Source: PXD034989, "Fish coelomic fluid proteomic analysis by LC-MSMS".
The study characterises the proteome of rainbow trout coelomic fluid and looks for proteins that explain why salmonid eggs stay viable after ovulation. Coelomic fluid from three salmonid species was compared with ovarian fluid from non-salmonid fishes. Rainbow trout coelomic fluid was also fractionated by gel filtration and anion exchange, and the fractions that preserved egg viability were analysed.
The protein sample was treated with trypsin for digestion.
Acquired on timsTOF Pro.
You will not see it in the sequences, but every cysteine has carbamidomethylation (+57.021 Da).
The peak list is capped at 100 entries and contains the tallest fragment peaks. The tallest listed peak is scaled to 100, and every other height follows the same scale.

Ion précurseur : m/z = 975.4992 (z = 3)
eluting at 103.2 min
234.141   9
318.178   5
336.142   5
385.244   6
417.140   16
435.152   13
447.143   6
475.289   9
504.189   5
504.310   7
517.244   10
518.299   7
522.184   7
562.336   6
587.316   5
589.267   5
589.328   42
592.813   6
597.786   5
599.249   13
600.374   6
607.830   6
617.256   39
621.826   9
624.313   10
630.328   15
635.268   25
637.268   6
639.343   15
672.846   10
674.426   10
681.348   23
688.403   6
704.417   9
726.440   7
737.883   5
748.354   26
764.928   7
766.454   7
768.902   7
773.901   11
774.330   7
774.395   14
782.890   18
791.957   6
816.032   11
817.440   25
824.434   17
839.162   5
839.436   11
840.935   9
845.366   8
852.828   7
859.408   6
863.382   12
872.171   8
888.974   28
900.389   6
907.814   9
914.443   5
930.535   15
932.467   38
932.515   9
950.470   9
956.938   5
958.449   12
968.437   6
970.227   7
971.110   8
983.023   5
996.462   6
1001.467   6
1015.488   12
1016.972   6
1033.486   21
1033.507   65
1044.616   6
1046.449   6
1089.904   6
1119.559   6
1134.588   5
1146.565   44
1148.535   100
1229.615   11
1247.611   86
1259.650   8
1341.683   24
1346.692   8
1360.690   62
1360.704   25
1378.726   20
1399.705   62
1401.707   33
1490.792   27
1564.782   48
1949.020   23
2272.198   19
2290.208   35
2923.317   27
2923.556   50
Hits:
* DATM[Oxidation]SILDIGLLTGFIVDTDDLNQLSK | 0.99
Theoretical neutral mass: 2923.4736 Da | Mass error: +0.7 ppm | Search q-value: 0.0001 | Measured neutral mass: 2923.476 Da
Peak annotations: 234.141 (y2), 318.178 (internal GFI), 385.244 (internal GLLT), 417.140 (b4-H2O), 435.152 (b4), 475.289 (y4), 522.184 (b5), 589.328 (y5), 617.256 (b6-H2O), 624.313 (y11++), 635.268 (b6), 748.354 (b7), 773.901 (y14-H2O++), 782.890 (y14++), 817.440 (y7), 845.366 (b8-H2O), 863.382 (b8), 914.443 (y8-H2O), 932.467 (y8), 958.449 (b9-H2O), 1015.488 (b10-H2O), 1033.486 (b10), 1033.507 (y9), 1146.565 (b11), 1148.535 (y10), 1229.615 (y11-H2O), 1247.611 (y11), 1259.650 (b12), 1360.690 (y12), 1360.704 (b13), 1399.705 (b14-H2O), 1564.782 (b15), 1949.020 (y18), 2272.198 (y21-H2O), 2290.208 (y21)